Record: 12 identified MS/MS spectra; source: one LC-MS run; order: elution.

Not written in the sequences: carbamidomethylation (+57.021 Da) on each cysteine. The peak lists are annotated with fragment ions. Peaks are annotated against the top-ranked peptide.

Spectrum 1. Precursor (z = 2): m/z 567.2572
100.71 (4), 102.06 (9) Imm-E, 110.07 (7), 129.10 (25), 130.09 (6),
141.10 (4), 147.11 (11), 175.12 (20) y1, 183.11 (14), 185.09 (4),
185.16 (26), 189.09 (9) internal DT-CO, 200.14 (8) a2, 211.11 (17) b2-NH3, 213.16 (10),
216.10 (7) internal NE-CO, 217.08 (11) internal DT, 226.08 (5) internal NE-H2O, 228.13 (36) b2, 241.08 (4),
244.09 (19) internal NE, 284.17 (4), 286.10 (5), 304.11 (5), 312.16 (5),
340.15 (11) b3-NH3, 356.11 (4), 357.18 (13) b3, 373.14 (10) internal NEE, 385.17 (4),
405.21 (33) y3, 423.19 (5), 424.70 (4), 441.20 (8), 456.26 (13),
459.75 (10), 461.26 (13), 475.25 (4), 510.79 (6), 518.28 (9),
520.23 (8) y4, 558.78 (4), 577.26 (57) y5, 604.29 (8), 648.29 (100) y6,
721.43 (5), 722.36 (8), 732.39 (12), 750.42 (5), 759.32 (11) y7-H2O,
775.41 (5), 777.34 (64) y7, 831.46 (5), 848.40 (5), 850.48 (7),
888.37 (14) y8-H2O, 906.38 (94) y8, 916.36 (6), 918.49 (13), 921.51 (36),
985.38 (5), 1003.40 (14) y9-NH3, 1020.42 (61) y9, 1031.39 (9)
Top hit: INEEAGDTER - 99%
Cleavages seen: 8 of 9
Protein match: Unconventional myosin-XVIIIb (MYO18B, Q8IUG5)
Measured neutral mass: 1132.500 Da

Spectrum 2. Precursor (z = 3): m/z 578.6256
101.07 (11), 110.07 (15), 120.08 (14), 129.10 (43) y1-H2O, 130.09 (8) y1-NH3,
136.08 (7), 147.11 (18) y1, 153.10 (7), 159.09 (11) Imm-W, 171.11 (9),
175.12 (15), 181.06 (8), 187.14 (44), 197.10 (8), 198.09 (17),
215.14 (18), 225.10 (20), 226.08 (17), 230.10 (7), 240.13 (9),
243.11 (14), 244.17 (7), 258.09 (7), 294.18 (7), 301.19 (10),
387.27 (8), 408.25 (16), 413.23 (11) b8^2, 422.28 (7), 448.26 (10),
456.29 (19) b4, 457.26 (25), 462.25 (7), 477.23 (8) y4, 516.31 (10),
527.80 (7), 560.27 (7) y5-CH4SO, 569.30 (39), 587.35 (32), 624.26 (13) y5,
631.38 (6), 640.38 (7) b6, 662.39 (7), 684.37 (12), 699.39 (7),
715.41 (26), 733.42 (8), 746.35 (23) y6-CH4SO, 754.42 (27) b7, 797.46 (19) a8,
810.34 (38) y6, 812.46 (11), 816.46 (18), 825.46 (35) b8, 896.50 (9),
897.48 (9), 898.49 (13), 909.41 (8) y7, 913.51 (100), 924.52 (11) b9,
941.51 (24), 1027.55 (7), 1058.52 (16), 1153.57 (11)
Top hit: SRVLPSNAVWM[Oxidation]ENSK - 99%
Cleavages seen: 8 of 14
Protein match: Acyl-coenzyme A thioesterase 9, mitochondrial (ACOT9, Q9Y305)
Measured neutral mass: 1732.855 Da

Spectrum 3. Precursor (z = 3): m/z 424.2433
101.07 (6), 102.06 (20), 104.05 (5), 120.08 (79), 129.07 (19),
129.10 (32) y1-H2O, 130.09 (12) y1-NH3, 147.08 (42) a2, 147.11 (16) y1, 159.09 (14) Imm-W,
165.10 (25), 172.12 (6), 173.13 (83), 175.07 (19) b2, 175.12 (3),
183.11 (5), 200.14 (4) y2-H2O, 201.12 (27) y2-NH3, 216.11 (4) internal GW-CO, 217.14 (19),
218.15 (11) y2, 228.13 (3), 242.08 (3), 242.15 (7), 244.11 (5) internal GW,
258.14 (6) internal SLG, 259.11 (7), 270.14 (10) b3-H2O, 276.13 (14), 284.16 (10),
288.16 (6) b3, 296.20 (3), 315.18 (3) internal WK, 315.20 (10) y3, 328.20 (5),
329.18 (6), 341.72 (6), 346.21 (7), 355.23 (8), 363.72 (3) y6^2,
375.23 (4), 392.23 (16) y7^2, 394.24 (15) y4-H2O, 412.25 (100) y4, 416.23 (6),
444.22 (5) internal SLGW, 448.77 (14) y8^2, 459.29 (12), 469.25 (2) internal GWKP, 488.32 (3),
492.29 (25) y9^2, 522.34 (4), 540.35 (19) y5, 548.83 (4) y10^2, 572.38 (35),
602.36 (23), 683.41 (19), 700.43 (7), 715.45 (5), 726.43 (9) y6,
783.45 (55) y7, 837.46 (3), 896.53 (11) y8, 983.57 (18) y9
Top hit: SSISLGWKPPAK - 99%
Cleavages seen: 10 of 11
Protein match: Titin (TTN, Q8WZ42)
Measured neutral mass: 1269.708 Da

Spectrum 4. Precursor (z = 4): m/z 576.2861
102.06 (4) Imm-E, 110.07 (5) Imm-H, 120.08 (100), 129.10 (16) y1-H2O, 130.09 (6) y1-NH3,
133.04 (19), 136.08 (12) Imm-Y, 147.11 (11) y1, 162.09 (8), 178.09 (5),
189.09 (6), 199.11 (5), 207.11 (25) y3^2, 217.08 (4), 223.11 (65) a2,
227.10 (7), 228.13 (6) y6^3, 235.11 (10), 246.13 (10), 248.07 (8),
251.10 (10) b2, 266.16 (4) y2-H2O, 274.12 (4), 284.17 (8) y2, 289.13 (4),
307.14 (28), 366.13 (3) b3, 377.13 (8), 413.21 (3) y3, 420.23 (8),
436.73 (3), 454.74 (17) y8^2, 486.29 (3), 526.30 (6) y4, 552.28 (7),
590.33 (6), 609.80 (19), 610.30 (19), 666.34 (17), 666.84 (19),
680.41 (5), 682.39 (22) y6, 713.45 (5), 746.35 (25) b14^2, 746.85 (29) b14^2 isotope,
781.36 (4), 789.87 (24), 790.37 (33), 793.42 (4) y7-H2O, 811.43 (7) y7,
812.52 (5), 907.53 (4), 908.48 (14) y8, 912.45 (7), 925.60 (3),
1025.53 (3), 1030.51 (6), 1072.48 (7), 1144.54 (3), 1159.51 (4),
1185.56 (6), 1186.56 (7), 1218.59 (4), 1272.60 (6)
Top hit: SYDTGEVKVTAENPEGVIEHK - 90%
Cleavages seen: 9 of 20
Protein match: Titin (TTN, Q8WZ42)
Measured neutral mass: 2301.115 Da

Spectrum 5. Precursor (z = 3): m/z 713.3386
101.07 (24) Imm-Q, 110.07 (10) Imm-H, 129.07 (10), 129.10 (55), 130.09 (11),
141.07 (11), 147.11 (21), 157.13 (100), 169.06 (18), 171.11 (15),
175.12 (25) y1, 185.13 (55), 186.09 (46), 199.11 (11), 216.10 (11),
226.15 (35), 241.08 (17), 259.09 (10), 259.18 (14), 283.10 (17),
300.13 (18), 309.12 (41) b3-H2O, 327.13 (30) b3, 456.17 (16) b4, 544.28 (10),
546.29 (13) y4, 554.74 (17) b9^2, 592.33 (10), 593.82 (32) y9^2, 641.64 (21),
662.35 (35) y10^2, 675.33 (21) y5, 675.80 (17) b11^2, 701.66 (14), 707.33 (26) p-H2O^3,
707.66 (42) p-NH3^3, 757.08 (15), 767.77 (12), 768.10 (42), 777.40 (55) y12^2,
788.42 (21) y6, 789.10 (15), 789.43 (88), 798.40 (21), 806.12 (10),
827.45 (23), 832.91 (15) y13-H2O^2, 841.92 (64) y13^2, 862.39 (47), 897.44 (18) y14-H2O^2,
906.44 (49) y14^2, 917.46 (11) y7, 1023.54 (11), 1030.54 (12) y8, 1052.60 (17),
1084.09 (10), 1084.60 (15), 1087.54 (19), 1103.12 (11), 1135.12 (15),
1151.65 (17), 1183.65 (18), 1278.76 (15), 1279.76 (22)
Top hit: [Gln->pyro-Glu]-QSQEEETHRLEIEEIER - 99%
Cleavages seen: 11 of 16
Protein match: Titin (TTN, Q8WZ42)
Measured neutral mass: 2136.994 Da

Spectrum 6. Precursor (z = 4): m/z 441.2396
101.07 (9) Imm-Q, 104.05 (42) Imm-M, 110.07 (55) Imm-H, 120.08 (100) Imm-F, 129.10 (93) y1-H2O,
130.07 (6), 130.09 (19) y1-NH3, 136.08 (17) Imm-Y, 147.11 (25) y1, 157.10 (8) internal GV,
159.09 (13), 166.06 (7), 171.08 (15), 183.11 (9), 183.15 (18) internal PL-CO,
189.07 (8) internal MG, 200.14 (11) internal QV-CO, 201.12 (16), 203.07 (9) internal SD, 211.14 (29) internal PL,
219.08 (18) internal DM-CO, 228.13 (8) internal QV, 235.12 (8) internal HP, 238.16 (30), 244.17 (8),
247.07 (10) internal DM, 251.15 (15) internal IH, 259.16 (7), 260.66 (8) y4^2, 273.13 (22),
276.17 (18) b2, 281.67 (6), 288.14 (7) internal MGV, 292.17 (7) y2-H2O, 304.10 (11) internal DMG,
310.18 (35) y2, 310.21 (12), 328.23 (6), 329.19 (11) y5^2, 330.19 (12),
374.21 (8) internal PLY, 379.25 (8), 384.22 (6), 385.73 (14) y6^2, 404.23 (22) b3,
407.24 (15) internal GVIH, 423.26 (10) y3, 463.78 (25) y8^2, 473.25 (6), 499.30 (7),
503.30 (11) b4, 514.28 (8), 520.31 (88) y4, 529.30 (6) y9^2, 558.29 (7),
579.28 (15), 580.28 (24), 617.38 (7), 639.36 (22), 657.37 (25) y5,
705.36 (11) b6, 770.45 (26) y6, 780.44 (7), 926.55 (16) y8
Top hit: FKQVSDMGVIHPLYK - 99%
Cleavages seen: 11 of 14
Protein match: Beta-sarcoglycan (SGCB, Q16585)
Measured neutral mass: 1760.929 Da

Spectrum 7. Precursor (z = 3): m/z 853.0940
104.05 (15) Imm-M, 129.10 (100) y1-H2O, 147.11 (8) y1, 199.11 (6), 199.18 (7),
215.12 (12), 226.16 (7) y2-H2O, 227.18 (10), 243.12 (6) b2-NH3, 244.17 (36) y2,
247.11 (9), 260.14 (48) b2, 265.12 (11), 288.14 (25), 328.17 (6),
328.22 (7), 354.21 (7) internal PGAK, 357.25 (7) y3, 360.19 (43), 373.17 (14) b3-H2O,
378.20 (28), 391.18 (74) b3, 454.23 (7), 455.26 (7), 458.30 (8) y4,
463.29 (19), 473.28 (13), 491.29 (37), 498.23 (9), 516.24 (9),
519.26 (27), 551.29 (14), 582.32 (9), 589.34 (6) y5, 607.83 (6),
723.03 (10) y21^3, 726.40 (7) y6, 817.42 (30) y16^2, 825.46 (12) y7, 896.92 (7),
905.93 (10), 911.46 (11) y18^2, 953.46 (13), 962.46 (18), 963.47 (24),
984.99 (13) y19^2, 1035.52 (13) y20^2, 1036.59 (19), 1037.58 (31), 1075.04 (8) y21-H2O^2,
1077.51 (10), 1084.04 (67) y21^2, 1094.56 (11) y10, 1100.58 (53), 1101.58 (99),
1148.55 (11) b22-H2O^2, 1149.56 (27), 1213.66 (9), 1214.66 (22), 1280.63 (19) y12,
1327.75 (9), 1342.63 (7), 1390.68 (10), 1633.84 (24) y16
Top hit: MKMPTFSTPGAKGEGPDVHMTLPK - 99%
Cleavages seen: 15 of 23
Protein match: Neuroblast differentiation-associated protein AHNAK (AHNAK, Q09666)
Measured neutral mass: 2556.260 Da

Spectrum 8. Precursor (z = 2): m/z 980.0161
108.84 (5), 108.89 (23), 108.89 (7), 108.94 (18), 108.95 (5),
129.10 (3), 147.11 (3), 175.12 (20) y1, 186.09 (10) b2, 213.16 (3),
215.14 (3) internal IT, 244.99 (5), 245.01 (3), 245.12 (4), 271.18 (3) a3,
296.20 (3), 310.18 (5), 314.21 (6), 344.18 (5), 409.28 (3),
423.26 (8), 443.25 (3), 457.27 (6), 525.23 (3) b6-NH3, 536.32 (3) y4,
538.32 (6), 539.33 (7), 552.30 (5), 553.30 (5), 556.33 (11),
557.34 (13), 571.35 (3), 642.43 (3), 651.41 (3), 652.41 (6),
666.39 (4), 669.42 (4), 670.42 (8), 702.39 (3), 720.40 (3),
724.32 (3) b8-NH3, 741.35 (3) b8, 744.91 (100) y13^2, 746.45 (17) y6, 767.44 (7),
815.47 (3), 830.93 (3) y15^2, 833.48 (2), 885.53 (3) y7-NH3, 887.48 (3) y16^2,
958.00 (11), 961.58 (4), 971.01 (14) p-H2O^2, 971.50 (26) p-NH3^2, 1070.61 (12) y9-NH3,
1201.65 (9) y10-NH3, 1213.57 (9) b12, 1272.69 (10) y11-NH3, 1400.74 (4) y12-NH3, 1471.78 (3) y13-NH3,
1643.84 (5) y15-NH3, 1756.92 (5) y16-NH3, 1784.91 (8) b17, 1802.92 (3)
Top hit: ANIGDAQAMGQRPITFLR - 90%
Cleavages seen: 7 of 17
Protein match: Alanine aminotransferase 1 (GPT, P24298)
Measured neutral mass: 1958.018 Da

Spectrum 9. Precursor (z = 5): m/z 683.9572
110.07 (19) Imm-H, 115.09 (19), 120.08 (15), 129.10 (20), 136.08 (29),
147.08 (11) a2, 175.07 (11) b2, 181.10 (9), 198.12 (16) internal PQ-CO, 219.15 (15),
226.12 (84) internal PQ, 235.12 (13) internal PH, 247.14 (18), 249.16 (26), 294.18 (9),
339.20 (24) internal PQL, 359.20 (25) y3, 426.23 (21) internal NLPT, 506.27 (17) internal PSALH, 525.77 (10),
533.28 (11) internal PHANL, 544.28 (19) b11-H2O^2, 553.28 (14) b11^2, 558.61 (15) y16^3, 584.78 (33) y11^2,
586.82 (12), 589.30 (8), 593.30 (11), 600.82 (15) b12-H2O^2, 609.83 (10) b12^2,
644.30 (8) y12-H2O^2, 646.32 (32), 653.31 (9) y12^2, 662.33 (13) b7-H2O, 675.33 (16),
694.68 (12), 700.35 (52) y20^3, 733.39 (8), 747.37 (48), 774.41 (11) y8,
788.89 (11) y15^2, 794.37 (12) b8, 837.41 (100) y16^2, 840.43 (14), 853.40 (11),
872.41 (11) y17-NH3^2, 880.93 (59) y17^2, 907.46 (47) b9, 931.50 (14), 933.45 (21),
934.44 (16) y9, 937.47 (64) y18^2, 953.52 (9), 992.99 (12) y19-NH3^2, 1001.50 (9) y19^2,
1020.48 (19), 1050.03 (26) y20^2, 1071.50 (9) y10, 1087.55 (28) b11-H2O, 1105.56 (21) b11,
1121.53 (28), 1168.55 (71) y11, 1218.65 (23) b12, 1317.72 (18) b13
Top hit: SSSLPHANLPTLVPQLSPSALHPHCGSGTLPSR - 99%
Cleavages seen: 17 of 32
Protein match: Muscular LMNA-interacting protein (MLIP, Q5VWP3)
Measured neutral mass: 3414.750 Da

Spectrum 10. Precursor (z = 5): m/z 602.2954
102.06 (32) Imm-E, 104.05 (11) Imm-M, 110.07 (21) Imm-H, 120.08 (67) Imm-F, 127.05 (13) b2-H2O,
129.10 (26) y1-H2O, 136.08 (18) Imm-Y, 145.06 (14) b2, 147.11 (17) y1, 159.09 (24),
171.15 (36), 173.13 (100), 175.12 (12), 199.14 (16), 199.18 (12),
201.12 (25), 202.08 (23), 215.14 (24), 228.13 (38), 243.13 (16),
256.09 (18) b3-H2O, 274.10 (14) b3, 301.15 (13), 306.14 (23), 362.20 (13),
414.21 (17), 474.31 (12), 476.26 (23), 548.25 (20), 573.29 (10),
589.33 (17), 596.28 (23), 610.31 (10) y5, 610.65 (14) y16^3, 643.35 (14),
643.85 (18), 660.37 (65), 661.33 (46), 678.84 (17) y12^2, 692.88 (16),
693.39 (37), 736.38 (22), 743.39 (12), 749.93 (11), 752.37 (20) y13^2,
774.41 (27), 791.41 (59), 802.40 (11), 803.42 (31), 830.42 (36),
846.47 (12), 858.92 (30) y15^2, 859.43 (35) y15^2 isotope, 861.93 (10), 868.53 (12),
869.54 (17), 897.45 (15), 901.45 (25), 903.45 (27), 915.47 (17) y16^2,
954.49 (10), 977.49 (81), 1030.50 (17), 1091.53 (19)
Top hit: GSELETAM[Oxidation]ETLINVFHAHSGKEGDKYK - 90%
Cleavages seen: 8 of 26
Protein match: Protein S100-A1 (S100A1, P23297)
Measured neutral mass: 3006.441 Da

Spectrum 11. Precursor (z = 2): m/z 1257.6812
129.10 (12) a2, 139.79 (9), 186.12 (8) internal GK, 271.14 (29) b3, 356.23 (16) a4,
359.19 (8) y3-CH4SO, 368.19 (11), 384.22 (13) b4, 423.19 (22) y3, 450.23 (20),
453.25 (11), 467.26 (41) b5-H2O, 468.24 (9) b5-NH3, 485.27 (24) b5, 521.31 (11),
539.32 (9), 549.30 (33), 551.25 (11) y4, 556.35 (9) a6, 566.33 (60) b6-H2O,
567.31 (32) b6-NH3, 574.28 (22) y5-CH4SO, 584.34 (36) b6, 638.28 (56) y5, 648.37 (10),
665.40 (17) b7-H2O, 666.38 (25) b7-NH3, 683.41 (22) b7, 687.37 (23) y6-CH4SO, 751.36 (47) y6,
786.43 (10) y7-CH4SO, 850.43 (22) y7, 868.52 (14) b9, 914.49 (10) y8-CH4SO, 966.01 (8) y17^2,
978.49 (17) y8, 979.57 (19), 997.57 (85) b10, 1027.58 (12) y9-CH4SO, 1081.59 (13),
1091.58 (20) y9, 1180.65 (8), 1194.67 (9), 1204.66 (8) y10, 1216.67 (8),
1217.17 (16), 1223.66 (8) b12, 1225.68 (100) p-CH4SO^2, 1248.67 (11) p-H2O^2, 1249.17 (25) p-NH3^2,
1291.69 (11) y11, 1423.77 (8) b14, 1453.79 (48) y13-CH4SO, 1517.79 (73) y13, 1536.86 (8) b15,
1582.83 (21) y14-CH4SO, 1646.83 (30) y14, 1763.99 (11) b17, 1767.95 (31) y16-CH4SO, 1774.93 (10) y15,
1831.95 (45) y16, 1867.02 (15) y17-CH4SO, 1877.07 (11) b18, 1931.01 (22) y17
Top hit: VGNLTVVGKEPESILQVLSQM[Oxidation]EK - 99%
Cleavages seen: 17 of 22
Protein match: Aspartate aminotransferase, cytoplasmic (GOT1, P17174)
Measured neutral mass: 2513.348 Da

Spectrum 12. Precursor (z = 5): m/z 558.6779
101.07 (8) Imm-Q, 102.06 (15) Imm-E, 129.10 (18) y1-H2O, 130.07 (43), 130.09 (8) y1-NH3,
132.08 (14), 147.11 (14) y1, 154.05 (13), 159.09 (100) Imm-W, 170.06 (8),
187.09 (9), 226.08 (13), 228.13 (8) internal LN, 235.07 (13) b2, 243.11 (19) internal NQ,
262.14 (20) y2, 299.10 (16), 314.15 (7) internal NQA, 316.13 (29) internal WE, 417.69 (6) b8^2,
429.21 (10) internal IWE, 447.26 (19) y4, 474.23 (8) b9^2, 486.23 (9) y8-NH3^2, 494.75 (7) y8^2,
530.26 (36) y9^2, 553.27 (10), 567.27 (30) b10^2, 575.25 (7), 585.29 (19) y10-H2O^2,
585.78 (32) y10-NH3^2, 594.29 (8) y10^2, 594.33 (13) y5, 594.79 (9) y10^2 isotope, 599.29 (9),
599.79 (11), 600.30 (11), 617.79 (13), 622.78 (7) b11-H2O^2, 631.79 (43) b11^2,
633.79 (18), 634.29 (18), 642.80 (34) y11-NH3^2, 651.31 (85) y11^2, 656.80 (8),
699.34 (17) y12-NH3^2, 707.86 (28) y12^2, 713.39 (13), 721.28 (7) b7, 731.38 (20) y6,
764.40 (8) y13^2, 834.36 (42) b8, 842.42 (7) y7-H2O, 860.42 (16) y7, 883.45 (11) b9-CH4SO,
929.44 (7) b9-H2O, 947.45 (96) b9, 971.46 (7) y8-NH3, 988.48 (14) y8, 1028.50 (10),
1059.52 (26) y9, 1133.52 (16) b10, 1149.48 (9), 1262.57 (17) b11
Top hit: SM[Oxidation]GGKEDLIWELLNQAQEHFGKDK - 99%
Cleavages seen: 17 of 23
Protein match: Serotransferrin (TF, P02787)
Measured neutral mass: 2788.353 Da

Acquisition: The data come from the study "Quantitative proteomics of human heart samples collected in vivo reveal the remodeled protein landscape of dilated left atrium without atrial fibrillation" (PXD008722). Sample origin: Homo sapiens. Conditions of this sample: material: right atrium biopsy; clinical group: mitral valve regurgitation; fraction: 5. The protease here was trypsin. Acquisition details: instrument Q Exactive, fragmentation HCD.